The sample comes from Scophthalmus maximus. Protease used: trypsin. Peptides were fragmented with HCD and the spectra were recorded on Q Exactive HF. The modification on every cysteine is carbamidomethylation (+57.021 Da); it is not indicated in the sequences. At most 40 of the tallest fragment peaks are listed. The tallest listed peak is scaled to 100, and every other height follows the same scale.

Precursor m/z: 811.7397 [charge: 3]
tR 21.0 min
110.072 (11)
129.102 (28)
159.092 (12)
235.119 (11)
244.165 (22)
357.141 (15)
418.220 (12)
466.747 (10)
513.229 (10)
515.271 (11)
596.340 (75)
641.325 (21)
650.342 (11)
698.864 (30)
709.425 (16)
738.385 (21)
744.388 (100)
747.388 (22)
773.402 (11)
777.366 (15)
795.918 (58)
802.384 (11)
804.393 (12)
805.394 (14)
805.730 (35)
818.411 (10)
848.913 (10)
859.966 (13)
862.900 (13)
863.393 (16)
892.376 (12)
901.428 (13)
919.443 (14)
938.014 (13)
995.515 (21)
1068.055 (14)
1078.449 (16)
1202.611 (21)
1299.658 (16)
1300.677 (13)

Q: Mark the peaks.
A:
- y2, 244.165
- y6, 596.340
- y7, 709.425
- y12, 1202.611
- y13, 1299.658
- y13++, 650.342
- y14++, 698.864
- y15++, 747.388
- y16++, 795.918
- y17++, 859.966
- y19++, 938.014
- y20++, 995.515
- y23+++, 744.388
- y24+++, 773.402
- b4, 357.141
- b18++, 862.900
- b19++, 919.443
- y1-H2O, 129.102
- y13-H2O++, 641.325
- y15-H2O++, 738.385
- prec-H2O+++, 805.730
- internal PGSDGV, 513.229
- immonium H, 110.072

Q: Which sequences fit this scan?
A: DSPGSDGVKPPPPPSDGHIPPASPK
How sure: 0.99